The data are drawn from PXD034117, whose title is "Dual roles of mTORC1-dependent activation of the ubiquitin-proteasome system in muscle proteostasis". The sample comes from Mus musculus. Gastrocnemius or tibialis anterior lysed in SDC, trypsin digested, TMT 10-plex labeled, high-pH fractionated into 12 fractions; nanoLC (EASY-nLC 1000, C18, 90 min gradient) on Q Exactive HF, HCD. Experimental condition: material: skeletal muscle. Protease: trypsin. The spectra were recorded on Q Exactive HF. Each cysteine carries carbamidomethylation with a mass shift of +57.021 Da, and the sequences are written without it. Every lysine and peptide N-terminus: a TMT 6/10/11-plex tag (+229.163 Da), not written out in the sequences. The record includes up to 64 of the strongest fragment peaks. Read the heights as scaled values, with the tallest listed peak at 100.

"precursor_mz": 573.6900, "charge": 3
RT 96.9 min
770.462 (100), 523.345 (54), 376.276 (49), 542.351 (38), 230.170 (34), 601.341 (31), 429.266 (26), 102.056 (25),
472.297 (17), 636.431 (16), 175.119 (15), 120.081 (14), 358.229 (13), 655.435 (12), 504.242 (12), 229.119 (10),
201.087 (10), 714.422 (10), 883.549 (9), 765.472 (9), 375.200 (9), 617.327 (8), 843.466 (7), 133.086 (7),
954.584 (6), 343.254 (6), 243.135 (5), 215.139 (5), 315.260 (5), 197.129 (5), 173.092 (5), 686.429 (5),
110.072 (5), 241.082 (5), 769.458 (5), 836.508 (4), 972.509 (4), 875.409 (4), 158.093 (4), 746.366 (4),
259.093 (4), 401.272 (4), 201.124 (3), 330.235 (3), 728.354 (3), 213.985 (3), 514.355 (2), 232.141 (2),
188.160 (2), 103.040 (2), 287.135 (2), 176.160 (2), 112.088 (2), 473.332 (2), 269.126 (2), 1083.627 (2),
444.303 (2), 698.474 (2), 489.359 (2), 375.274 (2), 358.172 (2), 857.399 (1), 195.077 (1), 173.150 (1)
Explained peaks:
* 102.06 = imm E
* 120.08 = imm F
* 173.09 = int AE-CO
* 201.09 = int AE
* 201.12 = int LD-CO
* 215.14 = int EL-CO
* 229.12 = int LD
* 230.17 = whole tag
* 243.14 = int EL
* 330.24 = a1
* 358.23 = b1
* 376.28 = y1
* 401.27 = a2
* 429.27 = b2
* 514.36 = a3
* 523.35 = y2
* 542.35 = b3
* 636.43 = y3
* 655.44 = b4
* 765.47 = y4
* 770.46 = b5
* 836.51 = y5
* 883.55 = b6
* 954.58 = b7
* 1083.63 = b8
Interpretation: QALLDIAELFK
Estimated confidence: very strong
Chemical formula: C75[13C]8H137N15[15N]2O21; Monoisotopic mass: 1718.0384 Da; Explained intensity: 69%; Bond coverage: 10 of 10; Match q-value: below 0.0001; Protein match: Carnitine O-palmitoyltransferase 1, muscle isoform (Cpt1b, Q924X2); Residues: 756-766
Probable second peptide in the scan: IEELEEEIEAER [z=3] - y1 175.12, y3 375.20, b2 472.30, y4 504.24, b3 601.34, y5 617.33, b4 714.42, y6 746.37, b5 843.47, y7 875.41, b6 972.51